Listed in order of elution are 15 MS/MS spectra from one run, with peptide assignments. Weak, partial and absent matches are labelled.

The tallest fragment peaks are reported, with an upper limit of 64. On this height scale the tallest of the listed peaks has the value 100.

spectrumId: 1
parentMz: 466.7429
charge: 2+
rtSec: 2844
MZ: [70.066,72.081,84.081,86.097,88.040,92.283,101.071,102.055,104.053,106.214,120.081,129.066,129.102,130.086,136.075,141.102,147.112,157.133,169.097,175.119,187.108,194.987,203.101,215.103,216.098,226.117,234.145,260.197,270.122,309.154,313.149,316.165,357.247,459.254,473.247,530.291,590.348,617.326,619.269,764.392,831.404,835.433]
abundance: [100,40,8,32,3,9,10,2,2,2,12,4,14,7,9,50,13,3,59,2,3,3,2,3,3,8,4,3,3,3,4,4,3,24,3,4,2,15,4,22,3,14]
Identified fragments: 147.112 y1; 234.145 y2; 459.254 y4; 530.291 y5; 617.326 y6; 764.392 y7; 835.433 y8; 169.097 b2; 316.165 b3; 129.102 y1-H2O; 130.086 y1-NH3; 141.102 a2; 216.098 int. QS; 226.117 int. PQ; 313.149 int. PQS; 70.066 imm P; 84.081 imm K-NH3; 101.071 imm Q; 120.081 imm F
Ranked matches:
1. PAFSAPQSK 0.99
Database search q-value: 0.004

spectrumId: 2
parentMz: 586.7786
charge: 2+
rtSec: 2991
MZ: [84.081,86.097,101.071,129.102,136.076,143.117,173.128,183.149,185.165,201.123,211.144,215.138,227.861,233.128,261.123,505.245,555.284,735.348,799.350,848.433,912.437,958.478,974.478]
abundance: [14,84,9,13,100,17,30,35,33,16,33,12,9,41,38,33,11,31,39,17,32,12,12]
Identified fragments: 505.245 y4; 799.350 y6; 912.437 y7; 261.123 b2; 129.102 y1-H2O; 735.348 y6-CH4SO; 848.433 y7-CH4SO; 233.128 a2; 84.081 imm K-NH3; 86.097 imm L/I; 136.076 imm Y
Ranked matches:
1. IM[Oxidation]LYMPNM[Oxidation]K 0.35

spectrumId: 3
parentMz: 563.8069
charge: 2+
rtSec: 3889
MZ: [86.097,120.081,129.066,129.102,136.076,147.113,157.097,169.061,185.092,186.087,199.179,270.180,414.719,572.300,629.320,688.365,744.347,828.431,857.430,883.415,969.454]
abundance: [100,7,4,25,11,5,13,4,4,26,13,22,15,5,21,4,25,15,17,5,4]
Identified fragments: 147.113 y1; 572.300 y6; 629.320 y7; 744.347 y8; 857.430 y9; 157.097 b2; 270.180 b3; 129.102 a2; 86.097 imm L/I
Ranked matches:
1. GVILDGPP[Oxidation]GTGK 0.70

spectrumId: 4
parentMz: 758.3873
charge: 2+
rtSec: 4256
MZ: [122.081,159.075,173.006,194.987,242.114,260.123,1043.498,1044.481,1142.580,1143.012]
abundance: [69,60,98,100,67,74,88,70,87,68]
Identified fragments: 1043.498 y9; 1142.580 y10; 159.075 b2; 260.123 b3; 242.114 b3-H2O
Ranked matches:
1. TGTIVTEEDAHTIK selected as M+1 0.90
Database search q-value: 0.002

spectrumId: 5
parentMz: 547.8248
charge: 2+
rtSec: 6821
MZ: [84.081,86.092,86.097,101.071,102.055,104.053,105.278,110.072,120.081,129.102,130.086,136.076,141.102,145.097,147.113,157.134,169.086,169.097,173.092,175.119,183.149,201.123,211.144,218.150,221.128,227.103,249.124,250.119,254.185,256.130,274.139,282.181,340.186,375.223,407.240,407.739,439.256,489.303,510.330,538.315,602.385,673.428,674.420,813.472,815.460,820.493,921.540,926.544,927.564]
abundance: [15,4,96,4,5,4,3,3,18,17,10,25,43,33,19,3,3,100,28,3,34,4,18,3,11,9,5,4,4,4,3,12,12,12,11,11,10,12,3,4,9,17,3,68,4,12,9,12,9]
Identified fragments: 147.113 y1; 375.223 y3; 813.472 y7; 407.240 y7²⁺; 169.097 b2; 282.181 b3; 129.102 y1-H2O; 130.086 y1-NH3; 141.102 a2; 254.185 a3; 183.149 int. PL-CO; 211.144 int. PL; 227.103 int. PE; 340.186 int. LPE; 439.256 int. PELV; 84.081 imm K-NH3; 86.097 imm L/I; 102.055 imm E; 407.739 y7²⁺ isotope
Ranked matches:
1. APLPELVVEK 0.45

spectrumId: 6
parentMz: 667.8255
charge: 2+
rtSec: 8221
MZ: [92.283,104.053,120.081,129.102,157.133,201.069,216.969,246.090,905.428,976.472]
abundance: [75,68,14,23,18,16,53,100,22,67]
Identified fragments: 905.428 y7; 976.472 y8; 246.090 b2; 104.053 imm M
Ranked matches:
1. MNIADEEILMR 0.90
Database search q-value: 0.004

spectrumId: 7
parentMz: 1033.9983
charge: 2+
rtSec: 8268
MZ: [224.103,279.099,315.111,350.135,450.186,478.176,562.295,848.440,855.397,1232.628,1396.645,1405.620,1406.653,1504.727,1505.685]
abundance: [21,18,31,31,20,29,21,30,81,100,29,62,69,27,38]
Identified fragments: 1405.620 y13; 1504.727 y14; 279.099 b2; 350.135 b3; 562.295 b5
Ranked matches:
1. YDALVVGTPTWNTGADTER selected as M+1 0.60

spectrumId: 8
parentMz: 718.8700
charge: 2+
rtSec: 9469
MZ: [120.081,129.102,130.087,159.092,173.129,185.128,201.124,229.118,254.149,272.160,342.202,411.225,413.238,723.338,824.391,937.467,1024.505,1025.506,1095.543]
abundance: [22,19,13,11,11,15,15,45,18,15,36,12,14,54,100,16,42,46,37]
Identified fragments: 824.391 y8; 937.467 y9; 1024.505 y10; 1095.543 y11; 229.118 b2; 342.202 b3; 413.238 b4; 201.124 a2; 185.128 int. IA; 254.149 int. IAS-H2O; 272.160 int. IAS; 1025.506 y10 isotope
Ranked matches:
1. EVIASIM[Oxidation]NIGSSTV 0.80

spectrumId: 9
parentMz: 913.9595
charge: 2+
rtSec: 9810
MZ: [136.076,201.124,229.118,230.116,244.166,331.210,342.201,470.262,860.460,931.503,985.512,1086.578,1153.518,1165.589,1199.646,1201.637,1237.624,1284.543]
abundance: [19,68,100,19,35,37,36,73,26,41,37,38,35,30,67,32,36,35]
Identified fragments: 244.166 y2; 470.262 y4; 985.512 y9; 1086.578 y10; 1199.646 y11; 136.076 imm Y
Ranked matches:
1. YSTQFLTSVTDLPEPK selected as M+1 0.55
2. YSTQ[Deamidated]FLTSVTDLPEPK 0.35
The 1 Da shift has two readings: isotope or deamidation.

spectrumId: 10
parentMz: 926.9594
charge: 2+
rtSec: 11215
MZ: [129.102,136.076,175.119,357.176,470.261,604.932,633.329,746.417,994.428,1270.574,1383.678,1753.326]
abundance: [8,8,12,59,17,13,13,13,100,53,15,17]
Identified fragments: 175.119 y1; 994.428 y8; 1270.574 y10; 1383.678 y11; 357.176 b3; 470.261 b4; 746.417 b6; 136.076 imm Y
Ranked matches:
1. LDQLIYIPMPDYESR 0.70
2. LDQLIYIPM[Oxidation]PDFESR 0.20

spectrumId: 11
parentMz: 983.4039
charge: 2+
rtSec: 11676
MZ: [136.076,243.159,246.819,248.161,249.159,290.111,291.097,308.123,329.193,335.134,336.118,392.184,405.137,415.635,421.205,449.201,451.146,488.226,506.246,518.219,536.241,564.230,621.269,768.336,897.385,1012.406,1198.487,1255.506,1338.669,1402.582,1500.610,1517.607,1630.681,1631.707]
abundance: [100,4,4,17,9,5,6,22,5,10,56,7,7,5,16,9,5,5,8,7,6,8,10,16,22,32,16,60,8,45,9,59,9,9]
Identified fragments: 248.161 y2; 506.246 y4; 621.269 y5; 768.336 y6; 897.385 y7; 1012.406 y8; 1255.506 y10; 1402.582 y11; 1517.607 y12; 1630.681 y13; 336.118 b3; 449.201 b4; 564.230 b5; 1198.487 b10; 488.226 y4-H2O; 308.123 a3; 421.205 a4; 392.184 int. YID; 136.076 imm Y
Ranked matches:
1. N[Deamidated]GYIDFGWDEFDEETK 0.95
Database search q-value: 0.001

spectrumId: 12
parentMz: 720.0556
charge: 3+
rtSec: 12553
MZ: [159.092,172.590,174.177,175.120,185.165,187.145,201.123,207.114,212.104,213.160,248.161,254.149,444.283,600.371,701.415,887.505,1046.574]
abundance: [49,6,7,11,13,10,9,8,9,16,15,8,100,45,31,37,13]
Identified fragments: 248.161 y2; 444.283 y4; 600.371 y6; 701.415 y7; 887.505 y8; 213.160 b2; 185.165 a2; 201.123 int. VT; 254.149 int. GVP; 159.092 imm W
Ranked matches:
1. VLEQDVTEVVSAWTGVPVTK selected as M+1 0.90
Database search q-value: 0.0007

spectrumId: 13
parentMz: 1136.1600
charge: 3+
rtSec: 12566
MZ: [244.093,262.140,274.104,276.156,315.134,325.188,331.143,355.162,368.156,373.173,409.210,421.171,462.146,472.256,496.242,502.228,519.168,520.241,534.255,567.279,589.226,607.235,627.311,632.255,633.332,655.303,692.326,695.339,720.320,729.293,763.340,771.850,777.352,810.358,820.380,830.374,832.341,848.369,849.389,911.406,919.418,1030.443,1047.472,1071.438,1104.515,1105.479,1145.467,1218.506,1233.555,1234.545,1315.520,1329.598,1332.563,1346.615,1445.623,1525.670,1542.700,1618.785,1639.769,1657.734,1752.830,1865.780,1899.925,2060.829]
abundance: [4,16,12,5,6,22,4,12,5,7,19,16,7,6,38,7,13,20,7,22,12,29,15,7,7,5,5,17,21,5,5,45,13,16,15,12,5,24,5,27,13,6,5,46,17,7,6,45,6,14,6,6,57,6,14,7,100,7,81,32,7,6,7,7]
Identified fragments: 262.140 y2; 409.210 y3; 496.242 y4; 567.279 y5; 695.339 y6; 810.358 y7; 911.406 y8; 1071.438 y9; 1218.506 y10; 1332.563 y11; 1445.623 y12; 1542.700 y13; 771.850 y13²⁺; 1657.734 y14; 2060.829 y17; 421.171 b4; 607.235 b6; 720.320 b7; 777.352 b8; 848.369 b9; 919.418 b10; 1104.515 b12; 1233.555 b13; 1346.615 b14; 1315.520 y11-NH3; 1525.670 y13-NH3; 763.340 y13-NH3²⁺; 589.226 b6-H2O; 830.374 b9-H2O; 1329.598 b14-NH3; 692.326 a7; 820.380 a9; 244.093 int. DQ; 274.104 int. SGE; 325.188 int. PLN; 331.143 int. LGC[Carbamidomethyl]; 462.146 int. C[Carbamidomethyl]WD; 472.256 int. PLNF; 519.168 int. GC[Carbamidomethyl]WD
Ranked matches:
1. ADFSGEIGAANAELGC[Carbamidomethyl]WDPLNFC[Carbamidomethyl]TDQASFDK 0.99
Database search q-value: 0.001

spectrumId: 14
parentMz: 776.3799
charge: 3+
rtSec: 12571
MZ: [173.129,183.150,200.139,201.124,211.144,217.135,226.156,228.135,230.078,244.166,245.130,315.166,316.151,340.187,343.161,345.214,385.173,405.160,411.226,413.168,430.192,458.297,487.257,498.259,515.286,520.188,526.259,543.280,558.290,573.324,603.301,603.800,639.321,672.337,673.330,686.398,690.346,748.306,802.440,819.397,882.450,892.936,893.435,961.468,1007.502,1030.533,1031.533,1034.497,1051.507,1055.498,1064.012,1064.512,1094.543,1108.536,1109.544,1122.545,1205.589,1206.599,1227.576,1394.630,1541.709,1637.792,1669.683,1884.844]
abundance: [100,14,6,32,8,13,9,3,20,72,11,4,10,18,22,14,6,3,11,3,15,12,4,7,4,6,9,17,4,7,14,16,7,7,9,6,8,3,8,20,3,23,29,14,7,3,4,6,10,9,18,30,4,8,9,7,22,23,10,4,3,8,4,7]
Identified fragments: 244.166 y2; 345.214 y3; 458.297 y4; 573.324 y5; 961.468 y8; 1108.536 y9; 1205.589 y10; 603.301 y10²⁺; 1637.792 y14; 819.397 y14²⁺; 892.936 y15²⁺; 1064.012 y18²⁺; 201.124 b2; 316.151 b3; 430.192 b4; 543.280 b5; 690.346 b6; 1051.507 b9; 1122.545 b10; 226.156 y2-H2O; 1055.498 y18-NH3²⁺; 413.168 b4-NH3; 672.337 b6-H2O; 173.129 a2; 515.286 a5; 183.150 int. PL-CO; 200.139 int. NI-CO; 211.144 int. PL; 217.135 int. FP-CO; 228.135 int. NI; 230.078 int. DN; 245.130 int. FP; 343.161 int. DNI; 405.160 int. PFC[Carbamidomethyl]; 520.188 int. PFC[Carbamidomethyl]D; 603.800 y10²⁺ isotope; 893.435 y15²⁺ isotope; 1064.512 y18²⁺ isotope; 1109.544 y9 isotope; 1206.599 y10 isotope
Ranked matches:
1. TVDNIFPLEAPFC[Carbamidomethyl]DIDLTPK and a sodium ion in place of a proton (+21.982 Da), position not fixed by the fragments 0.90

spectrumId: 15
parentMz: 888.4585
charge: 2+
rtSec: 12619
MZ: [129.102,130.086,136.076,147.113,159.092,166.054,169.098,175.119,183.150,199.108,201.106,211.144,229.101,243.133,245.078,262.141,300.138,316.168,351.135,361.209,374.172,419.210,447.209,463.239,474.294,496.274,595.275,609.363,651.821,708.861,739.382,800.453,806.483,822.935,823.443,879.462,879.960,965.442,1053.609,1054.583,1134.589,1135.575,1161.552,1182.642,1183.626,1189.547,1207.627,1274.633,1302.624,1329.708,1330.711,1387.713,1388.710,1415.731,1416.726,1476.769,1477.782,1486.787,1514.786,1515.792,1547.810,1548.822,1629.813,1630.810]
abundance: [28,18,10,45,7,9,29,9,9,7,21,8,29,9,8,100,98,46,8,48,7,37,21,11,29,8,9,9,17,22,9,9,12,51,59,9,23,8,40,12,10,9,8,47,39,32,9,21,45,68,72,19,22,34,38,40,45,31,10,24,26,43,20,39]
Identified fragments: 147.113 y1; 262.141 y2; 361.209 y3; 474.294 y4; 1182.642 y10; 1329.708 y11; 1476.769 y12; 1547.810 y13; 822.935 y14²⁺; 229.101 b2; 300.138 b3; 447.209 b4; 1189.547 b10; 1302.624 b11; 1514.786 b13; 1629.813 b14; 129.102 y1-H2O; 130.086 y1-NH3; 201.106 a2; 419.210 a4; 1161.552 a10; 1274.633 a11; 1486.787 a13; 879.462 precursor-H2O²⁺; 169.098 int. PA; 316.168 int. PAF; 823.443 y14²⁺ isotope; 1330.711 y11 isotope; 1477.782 y12 isotope; 1548.822 y13 isotope
Ranked matches:
1. MPAFFETFPVILVDK and a sodium ion in place of a proton (+21.982 Da), position not fixed by the fragments 0.90

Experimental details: Experimental condition: organism: Thalassiosira pseudonana; strain: CCMP1335; material: whole cells; treatment: zinc added (no cobalt); time: log phase; medium: EDTA-buffered trace metal seawater medium. Proteolysis: trypsin. The peptides were measured on Q Exactive.